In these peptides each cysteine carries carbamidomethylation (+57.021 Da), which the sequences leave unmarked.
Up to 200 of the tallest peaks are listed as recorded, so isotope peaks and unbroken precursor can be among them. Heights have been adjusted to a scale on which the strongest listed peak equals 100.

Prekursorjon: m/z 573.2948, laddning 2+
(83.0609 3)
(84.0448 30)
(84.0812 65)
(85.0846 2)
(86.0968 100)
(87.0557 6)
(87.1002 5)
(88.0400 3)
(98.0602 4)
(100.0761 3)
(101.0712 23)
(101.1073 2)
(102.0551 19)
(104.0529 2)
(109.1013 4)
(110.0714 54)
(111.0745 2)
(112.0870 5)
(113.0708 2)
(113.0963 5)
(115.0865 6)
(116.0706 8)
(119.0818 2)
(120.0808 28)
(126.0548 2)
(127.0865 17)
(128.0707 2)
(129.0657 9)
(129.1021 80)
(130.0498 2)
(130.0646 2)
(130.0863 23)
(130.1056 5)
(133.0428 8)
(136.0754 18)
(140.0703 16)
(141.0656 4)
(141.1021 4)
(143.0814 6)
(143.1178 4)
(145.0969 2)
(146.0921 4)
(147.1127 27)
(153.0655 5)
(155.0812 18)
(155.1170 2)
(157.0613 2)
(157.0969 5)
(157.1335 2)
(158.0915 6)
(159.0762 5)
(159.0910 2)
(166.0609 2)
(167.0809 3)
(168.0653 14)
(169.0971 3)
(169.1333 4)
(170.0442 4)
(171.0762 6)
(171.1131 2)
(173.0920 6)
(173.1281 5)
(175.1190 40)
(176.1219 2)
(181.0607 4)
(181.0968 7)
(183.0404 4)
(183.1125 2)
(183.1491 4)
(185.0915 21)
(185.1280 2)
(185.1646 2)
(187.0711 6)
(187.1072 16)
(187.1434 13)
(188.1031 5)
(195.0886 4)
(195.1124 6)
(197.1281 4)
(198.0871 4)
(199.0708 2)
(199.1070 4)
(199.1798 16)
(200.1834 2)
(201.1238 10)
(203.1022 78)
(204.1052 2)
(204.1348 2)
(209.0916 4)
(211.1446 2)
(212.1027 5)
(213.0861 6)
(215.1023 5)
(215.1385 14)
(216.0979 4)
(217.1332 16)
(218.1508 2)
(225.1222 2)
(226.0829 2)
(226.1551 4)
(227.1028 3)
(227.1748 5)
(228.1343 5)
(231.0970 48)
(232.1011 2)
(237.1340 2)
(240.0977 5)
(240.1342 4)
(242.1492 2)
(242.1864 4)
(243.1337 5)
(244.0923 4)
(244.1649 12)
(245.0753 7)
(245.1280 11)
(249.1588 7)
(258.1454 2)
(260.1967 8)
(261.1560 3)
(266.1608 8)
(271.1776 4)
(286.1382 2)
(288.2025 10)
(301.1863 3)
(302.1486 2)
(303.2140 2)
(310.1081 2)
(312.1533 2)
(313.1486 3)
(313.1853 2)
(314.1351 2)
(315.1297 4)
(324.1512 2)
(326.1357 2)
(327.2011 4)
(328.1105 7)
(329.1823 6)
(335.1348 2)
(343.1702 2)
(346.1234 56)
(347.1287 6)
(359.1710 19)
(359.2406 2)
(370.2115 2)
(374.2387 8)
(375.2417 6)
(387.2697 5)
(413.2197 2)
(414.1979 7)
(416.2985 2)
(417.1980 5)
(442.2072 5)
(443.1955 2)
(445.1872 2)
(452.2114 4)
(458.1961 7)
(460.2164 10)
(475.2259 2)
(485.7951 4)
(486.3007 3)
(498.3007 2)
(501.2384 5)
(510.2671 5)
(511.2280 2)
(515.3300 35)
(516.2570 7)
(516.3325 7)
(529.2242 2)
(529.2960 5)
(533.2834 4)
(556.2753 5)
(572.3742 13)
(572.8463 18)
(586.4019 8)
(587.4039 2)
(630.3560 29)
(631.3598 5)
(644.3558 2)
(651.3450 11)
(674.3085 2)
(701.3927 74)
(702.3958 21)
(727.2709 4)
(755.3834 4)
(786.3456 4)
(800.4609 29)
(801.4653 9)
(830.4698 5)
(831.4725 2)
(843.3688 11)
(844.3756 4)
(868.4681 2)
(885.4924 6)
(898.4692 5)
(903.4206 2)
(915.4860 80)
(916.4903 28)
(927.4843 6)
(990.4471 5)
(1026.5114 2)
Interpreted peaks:
ion	m/z
y1	175.1190
y2	288.2025
y3	387.2697
y4	515.3300
y5	630.3560
y6	701.3927
y7	800.4609
y8	915.4860
b2	231.0970
b3	346.1234
b4	445.1872
y1-NH3	158.0915
y2-NH3	271.1776
y4-NH3	498.3007
y8-NH3	898.4692
y9-H2O	1026.5114
b2-H2O	213.0861
b3-H2O	328.1105
a2	203.1022
a4	417.1980
int(DVA)	286.1382
int(ADQ)	315.1297
int(VADQ)	414.1979
immonium E-H2O	84.0448
immonium L/I	86.0968
immonium D	88.0400
immonium Q	101.0712
immonium E	102.0551
immonium R-NH3	112.0870
immonium L/I isotope	87.1002
y1 isotope	176.1219
a2 isotope	204.1052
b2 isotope	232.1011
b3 isotope	347.1287
y4 isotope	516.3325
y5 isotope	631.3598
y6 isotope	702.3958
y7 isotope	801.4653
y8 isotope	916.4903
Candidate peptides:
1. TEDVADQVIR	very strong, 99%
Formula: C47H80N14O19; Intensity explained: 43%; Cleavages seen: 8 of 9; Protein: AAEL008461-PA (AaeL_AAEL008461, Q16YQ2); Neutral mass: 1144.575 Da; Order not shown by the fragments: T1-E2

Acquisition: Species listed for the study: Aedes aegypti and Dengue virus. The protease here was trypsin.